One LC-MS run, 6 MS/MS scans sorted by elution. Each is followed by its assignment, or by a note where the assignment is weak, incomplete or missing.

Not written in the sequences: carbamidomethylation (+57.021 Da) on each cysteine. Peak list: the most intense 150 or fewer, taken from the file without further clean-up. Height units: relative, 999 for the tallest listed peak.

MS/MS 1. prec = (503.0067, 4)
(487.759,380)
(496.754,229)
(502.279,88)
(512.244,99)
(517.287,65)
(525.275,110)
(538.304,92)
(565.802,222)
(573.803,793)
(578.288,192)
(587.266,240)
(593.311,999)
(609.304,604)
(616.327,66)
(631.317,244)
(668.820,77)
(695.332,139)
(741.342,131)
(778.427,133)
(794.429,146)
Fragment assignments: [(593.311, "y5"), (778.427, "y7 +GK"), (573.803, "y11++"), (631.317, "y12++ +D"), (578.288, "y16+++")]
Matches:
1. YIDDLKDP(ox)GPTGKPYSAR - 0.30
2. YIDDLKDPGP(ox)TGKPYSAR - 0.05
3. none of these - 0.65
Positional isomers that this scan does not fully resolve.

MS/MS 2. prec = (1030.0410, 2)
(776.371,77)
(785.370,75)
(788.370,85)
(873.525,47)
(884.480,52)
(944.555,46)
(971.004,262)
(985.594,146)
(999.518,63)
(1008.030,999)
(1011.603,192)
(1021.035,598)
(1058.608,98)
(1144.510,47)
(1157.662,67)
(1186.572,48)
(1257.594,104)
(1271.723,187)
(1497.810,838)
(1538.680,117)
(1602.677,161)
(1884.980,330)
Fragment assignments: [(873.525, "y8"), (944.555, "y9 +A"), (1058.608, "y10 +N"), (1157.662, "y11 +V"), (1271.723, "y12 +N"), (1497.810, "y14 +PE"), (884.480, "y17++ +GGR"), (788.370, "b7"), (1186.572, "b11"), (1257.594, "b12 +A"), (1884.980, "b18"), (971.004, "y18-NH3++"), (785.370, "b15-H2O++"), (1021.035, "precursor-H2O++")]
Matches:
1. TW(kyn)GGRPENVNAAQTTLLAR - 0.85
2. none of these - 0.15
Calculated monoisotopic mass: 2058.0607 Da
Precursor mass error: +3.3 ppm
Bonds covered: 9 of 18
Source protein: Fructose-bisphosphate aldolase 2, chloroplastic (FBA2, Q944G9)
Protein's organism: Arabidopsis thaliana

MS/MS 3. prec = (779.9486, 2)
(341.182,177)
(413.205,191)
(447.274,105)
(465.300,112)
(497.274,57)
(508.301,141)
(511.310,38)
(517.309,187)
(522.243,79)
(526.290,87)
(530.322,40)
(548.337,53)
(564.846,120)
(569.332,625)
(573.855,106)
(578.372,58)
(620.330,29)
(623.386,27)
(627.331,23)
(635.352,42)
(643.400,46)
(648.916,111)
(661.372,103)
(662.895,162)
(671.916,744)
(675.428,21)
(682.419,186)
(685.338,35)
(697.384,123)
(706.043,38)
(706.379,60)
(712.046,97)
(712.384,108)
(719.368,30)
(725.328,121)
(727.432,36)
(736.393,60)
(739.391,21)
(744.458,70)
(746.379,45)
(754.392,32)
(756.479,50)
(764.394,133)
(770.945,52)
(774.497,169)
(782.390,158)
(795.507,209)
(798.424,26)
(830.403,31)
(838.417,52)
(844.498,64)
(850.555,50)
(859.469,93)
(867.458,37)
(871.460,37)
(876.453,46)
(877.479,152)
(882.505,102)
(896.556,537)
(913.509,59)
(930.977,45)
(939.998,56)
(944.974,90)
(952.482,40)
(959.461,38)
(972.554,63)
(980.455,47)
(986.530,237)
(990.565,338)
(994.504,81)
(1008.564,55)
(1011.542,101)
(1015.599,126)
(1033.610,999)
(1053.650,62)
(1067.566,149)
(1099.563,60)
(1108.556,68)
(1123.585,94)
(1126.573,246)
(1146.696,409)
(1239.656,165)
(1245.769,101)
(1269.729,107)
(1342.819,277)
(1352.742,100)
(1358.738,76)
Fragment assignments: [(569.332, "y5"), (682.419, "y6 +L"), (795.507, "y7 +L"), (896.556, "y8 +T"), (1033.610, "y9 +H"), (517.309, "y9++"), (1146.696, "y10 +I"), (573.855, "y10++"), (1245.769, "y11 +V"), (623.386, "y11++"), (1342.819, "y12 +P"), (671.916, "y12++"), (413.205, "b4"), (526.290, "b5 +I"), (764.394, "b7 +HT"), (877.479, "b8 +L"), (990.565, "b9 +L"), (341.182, "y3-H2O"), (1015.599, "y9-H2O"), (508.301, "y9-H2O++"), (564.846, "y10-H2O++"), (727.432, "y13-H2O++"), (746.379, "b7-H2O"), (859.469, "b8-H2O"), (972.554, "b9-H2O"), (770.945, "precursor-H2O++"), (447.274, "PVIH internal")]
Matches:
1. SEPVIHTLLPLS(fo)PK - 0.70
2. none of these - 0.30

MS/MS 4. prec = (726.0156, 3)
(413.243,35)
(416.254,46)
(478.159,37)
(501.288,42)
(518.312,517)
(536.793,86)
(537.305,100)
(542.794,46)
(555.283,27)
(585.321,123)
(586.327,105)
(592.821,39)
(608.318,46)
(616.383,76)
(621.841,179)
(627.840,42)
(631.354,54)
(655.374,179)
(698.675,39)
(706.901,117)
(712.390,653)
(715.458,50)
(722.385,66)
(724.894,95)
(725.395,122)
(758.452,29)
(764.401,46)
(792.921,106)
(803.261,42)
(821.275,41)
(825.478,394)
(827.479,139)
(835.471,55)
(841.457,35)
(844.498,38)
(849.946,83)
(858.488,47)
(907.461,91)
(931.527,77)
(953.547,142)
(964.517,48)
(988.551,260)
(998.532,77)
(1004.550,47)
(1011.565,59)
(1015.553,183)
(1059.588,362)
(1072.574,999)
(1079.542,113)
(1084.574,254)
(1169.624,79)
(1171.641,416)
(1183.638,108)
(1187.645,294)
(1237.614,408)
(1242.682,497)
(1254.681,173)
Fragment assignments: [(518.312, "y4"), (655.374, "y5 +H"), (712.390, "y6 +G"), (825.478, "y7 +L"), (413.243, "y7++"), (1015.553, "y8 +W(kyn)"), (1072.574, "y9 +G"), (536.793, "y9++"), (1171.641, "y10 +V"), (1242.682, "y11 +A"), (621.841, "y11++"), (706.901, "y13++ +GI"), (764.401, "y14++ +D"), (792.921, "y15++ +G"), (849.946, "y16++ +N"), (907.461, "y17++ +D"), (478.159, "b5"), (821.275, "b9"), (501.288, "y4-NH3"), (998.532, "y8-NH3"), (803.261, "b9-H2O")]
Matches:
1. AGSM(ox)DNGDGIAVGW(kyn)LGHPVFR - 0.90
Calculated monoisotopic mass: 2175.0167 Da
Precursor mass error: +3.8 ppm
Bonds covered: 14 of 20
Source protein: Photosystem II CP47 reaction center protein (psbB, P56777)
Protein's organism: Arabidopsis thaliana

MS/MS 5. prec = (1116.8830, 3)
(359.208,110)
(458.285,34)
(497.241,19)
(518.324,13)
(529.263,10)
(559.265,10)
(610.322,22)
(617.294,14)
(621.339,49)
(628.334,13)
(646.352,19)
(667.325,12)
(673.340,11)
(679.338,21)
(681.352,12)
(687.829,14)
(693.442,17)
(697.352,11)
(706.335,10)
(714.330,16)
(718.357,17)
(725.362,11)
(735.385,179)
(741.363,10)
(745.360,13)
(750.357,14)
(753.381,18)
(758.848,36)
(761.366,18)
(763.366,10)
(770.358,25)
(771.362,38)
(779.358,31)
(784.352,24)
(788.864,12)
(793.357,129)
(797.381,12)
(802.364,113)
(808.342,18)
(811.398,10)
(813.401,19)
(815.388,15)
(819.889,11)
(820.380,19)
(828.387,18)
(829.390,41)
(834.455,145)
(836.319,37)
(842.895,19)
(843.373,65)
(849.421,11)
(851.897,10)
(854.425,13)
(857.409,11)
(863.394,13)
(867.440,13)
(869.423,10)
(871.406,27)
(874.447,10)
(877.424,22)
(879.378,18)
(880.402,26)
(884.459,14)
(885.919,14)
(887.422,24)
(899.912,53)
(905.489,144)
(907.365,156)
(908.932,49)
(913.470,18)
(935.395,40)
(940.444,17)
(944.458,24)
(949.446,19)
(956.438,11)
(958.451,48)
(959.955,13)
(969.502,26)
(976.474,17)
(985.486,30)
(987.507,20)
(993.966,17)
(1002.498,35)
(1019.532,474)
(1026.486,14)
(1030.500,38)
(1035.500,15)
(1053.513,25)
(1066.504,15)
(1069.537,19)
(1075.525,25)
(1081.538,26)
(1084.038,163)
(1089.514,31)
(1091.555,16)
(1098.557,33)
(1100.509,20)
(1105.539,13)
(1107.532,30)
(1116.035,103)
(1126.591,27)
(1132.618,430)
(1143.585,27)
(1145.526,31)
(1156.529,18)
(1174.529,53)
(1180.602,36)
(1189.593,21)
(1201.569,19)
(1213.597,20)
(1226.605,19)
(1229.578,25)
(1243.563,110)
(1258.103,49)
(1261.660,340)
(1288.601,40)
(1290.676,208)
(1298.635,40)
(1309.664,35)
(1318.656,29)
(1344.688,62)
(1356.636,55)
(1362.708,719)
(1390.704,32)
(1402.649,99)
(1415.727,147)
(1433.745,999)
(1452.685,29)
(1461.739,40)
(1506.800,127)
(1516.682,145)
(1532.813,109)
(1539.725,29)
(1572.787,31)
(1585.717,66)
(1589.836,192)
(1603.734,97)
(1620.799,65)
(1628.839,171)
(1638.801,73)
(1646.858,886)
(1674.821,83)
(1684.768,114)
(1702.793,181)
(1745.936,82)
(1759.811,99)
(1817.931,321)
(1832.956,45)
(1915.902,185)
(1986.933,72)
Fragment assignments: [(359.208, "y3 +SPR"), (621.339, "y5 +YV"), (735.385, "y6 +N"), (834.455, "y7 +V"), (905.489, "y8 +A"), (1019.532, "y9 +N"), (1132.618, "y10 +I"), (1261.660, "y11 +E"), (1362.708, "y12 +T"), (1433.745, "y13 +A"), (1532.813, "y14 +V"), (1589.836, "y15 +G"), (1646.858, "y16 +G"), (1745.936, "y17 +V"), (1832.956, "y18 +S"), (836.319, "b7"), (907.365, "b8 +A"), (559.265, "b10++ +PL"), (1174.529, "b11 +G"), (1402.649, "b13 +S(fo)L"), (1516.682, "b14 +N"), (758.848, "b14++"), (1603.734, "b15 +S"), (802.364, "b15++"), (1702.793, "b16 +V"), (851.897, "b16++"), (1759.811, "b17 +G"), (880.402, "b17++"), (908.932, "b18++ +G"), (1915.902, "b19 +V"), (958.451, "b19++"), (1986.933, "b20 +A"), (993.966, "b20++"), (1258.103, "b25++"), (718.357, "y6-NH3"), (1002.498, "y9-NH3"), (1344.688, "y12-H2O"), (673.340, "y12-NH3++"), (1415.727, "y13-H2O"), (1572.787, "y15-NH3"), (1628.839, "y16-H2O"), (1053.513, "b10-CH4SO"), (1156.529, "b11-H2O"), (1452.685, "b14-CH4SO"), (1539.725, "b15-CH4SO"), (1585.717, "b15-H2O"), (793.357, "b15-H2O++"), (1684.768, "b16-H2O"), (842.895, "b16-H2O++"), (843.373, "b16-NH3++"), (871.406, "b17-H2O++"), (899.912, "b18-H2O++"), (949.446, "b19-H2O++"), (1035.500, "b21-H2O++"), (1100.509, "b22-NH3++"), (1298.635, "b26-H2O++"), (879.378, "a8"), (1674.821, "precursor++"), (610.322, "PLGS(fo)LN internal")]
Matches:
1. SAEYM(ox)THAPLGS(fo)LNSVGGVATEINAVNYVSPR - 0.70
2. SAEYMTH(ox)APLGS(fo)LNSVGGVATEINAVNYVSPR - 0.05
3. none of these - 0.25
Positional isomers that this scan does not fully resolve.

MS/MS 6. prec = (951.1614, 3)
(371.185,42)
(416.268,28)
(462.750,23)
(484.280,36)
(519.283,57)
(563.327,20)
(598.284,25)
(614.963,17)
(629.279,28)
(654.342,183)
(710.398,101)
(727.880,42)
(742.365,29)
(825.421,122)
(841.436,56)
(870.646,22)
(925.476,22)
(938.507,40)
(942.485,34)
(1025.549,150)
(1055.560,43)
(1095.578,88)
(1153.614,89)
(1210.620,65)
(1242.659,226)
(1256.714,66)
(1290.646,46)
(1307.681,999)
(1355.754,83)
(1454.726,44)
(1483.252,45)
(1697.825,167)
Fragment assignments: [(416.268, "y4"), (563.327, "y5 +F"), (710.398, "y6 +F"), (825.421, "y7 +D"), (938.507, "y8 +I"), (1025.549, "y9 +S"), (1153.614, "y10 +Q"), (1210.620, "y11 +G"), (1307.681, "y12 +P"), (654.342, "y12++"), (1454.726, "y13 +F"), (727.880, "y13++"), (1697.825, "y15 +DQ"), (629.279, "b5"), (742.365, "b6 +I"), (841.436, "b7 +V"), (942.485, "b8 +T"), (1055.560, "b9 +L"), (1290.646, "y12-NH3"), (519.283, "b9-H2O++"), (598.284, "PGQSID internal")]
Matches:
1. IK(fo)DEDIVTLVDQFPGQSIDFFGALR - 0.45
2. (fo)-IKDEDIVTLVDQFPGQSIDFFGALR - 0.40
Positional isomers that this scan does not fully resolve.

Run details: The specimen is from Arabidopsis thaliana. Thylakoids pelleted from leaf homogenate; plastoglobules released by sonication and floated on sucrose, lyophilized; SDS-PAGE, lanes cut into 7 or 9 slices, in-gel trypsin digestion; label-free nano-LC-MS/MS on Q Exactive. The sample: strain: Col-0; time: 2.5 weeks growth; medium: soil, 16 hour photoperiod. Digestion protease: trypsin. For these measurements the instrument was Q Exactive.